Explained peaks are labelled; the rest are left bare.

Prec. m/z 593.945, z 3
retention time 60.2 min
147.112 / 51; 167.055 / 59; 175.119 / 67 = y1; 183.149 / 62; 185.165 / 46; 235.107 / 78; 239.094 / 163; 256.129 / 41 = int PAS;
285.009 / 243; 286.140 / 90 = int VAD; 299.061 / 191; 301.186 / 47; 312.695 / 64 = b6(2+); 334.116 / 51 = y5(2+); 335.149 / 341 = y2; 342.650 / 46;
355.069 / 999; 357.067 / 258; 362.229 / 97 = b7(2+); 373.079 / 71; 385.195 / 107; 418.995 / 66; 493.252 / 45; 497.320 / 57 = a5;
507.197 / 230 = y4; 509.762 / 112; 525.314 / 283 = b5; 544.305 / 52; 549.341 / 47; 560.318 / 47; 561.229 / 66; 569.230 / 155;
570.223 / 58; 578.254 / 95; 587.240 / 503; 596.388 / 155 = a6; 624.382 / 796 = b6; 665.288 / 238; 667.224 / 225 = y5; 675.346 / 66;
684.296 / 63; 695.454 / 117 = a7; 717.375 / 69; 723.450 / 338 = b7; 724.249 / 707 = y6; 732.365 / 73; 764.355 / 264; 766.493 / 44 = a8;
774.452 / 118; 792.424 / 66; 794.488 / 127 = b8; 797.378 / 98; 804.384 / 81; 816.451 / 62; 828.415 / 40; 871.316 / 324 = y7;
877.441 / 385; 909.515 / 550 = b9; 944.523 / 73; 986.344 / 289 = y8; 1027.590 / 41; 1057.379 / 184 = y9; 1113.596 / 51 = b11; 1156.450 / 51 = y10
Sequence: RPASLVVADFGC(+57.02)GDC(+57.02)R
How sure: 99%
Modifications: carbamidomethylation on C12 and carbamidomethylation on C15
Formula: C73H118N24O24S2
Matched intensity: 49%
Cleavages seen: 10 of 15
Order not fixed by the main ion series: R1-L5, G13-D14

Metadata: The sample originates from Homo sapiens. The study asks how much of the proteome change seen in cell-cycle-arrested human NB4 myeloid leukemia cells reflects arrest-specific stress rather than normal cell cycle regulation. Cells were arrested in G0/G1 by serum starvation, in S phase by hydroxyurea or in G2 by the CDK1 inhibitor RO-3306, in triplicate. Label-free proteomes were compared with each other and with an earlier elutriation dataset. Which fragmentation method? HCD.